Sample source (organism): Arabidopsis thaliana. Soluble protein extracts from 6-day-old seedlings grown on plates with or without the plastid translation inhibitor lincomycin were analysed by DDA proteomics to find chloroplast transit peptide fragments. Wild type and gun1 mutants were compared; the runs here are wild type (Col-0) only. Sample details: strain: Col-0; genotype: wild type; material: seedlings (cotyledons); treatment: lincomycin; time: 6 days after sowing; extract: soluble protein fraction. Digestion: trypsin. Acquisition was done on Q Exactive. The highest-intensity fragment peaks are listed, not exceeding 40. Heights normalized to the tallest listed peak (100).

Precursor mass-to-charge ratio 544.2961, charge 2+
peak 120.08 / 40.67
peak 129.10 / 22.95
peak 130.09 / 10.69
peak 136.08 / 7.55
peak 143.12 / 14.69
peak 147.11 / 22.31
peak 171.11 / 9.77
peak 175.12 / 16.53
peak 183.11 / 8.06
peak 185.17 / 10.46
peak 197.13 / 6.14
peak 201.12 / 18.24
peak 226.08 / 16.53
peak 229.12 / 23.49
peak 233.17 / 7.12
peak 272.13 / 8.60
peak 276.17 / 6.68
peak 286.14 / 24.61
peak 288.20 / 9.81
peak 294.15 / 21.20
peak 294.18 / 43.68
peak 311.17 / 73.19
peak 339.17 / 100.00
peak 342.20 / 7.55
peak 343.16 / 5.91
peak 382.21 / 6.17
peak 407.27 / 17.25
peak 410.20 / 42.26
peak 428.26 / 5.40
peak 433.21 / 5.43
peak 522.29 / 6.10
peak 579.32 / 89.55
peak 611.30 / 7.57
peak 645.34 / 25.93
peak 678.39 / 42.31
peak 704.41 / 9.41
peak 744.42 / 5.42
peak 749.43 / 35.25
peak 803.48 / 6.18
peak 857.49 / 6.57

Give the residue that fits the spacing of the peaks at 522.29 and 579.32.
A gap of 57.03 fits glycine (G), residue mass 57.02.

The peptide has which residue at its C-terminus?
K = lysine.

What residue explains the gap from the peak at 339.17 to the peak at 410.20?
The gap amounts to 71.03; the matching residue is alanine (A) at residue mass 71.04.

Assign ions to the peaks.
120.08 -> imm(F), 129.10 -> y1-H2O, 130.09 -> y1-NH3, 143.12 -> internal AV-CO, 147.11 -> y1, 171.11 -> internal AV, 201.12 -> internal DI-CO, 226.08 -> b2, 229.12 -> internal DI, 272.13 -> internal VGD, 276.17 -> y2-H2O, 286.14 -> internal GDI, 294.18 -> y2, 311.17 -> a3, 339.17 -> b3, 343.16 -> internal AVGD, 382.21 -> a4, 407.27 -> y3, 410.20 -> b4, 433.21 -> internal GDIF, 522.29 -> y4, 579.32 -> y5, 678.39 -> y6, 749.43 -> y7

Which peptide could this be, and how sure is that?
(pyro)-QNIAVGDIFK
Certainty: very strong
Other candidates: none

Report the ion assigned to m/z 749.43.
The peak at m/z 749.43 comes from y7, that is, the last 7 residues (AVGDIFK), charge 1+.